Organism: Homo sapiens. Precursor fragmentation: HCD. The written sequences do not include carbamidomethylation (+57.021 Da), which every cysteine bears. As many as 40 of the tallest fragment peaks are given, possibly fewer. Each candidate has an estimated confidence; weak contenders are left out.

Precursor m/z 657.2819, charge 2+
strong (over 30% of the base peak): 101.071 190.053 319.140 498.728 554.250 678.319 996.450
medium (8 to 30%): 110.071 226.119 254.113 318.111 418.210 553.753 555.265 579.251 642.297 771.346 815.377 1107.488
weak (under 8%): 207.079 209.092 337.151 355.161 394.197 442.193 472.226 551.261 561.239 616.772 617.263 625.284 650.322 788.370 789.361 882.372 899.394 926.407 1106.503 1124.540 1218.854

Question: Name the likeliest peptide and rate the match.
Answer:
#1 (ac)-M(ox)QPQESHVHY, probability 0.99

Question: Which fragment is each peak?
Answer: 101.071 is imm(Q) | 110.071 is imm(H) | 190.053 is b1 | 226.119 is int QP | 254.113 is b2-CH4SO | 318.111 is b2 | 319.140 is y2 | 337.151 is int PQE-H2O | 355.161 is int PQE | 418.210 is y3 | 442.193 is int PQES | 498.728 is y8²⁺ | 553.753 is y9-H2O²⁺ | 554.250 is y9-NH3²⁺ | 555.265 is y4 | 579.251 is int PQESH | 625.284 is prec-CH4SO²⁺ | 642.297 is y5 | 678.319 is int PQESHV | 771.346 is y6 | 882.372 is y7-NH3 | 899.394 is y7 | 996.450 is y8 | 1106.503 is y9-H2O | 1107.488 is y9-NH3

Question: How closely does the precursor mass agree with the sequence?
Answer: We calculate m/z 657.2826, so the error is -1.1 ppm.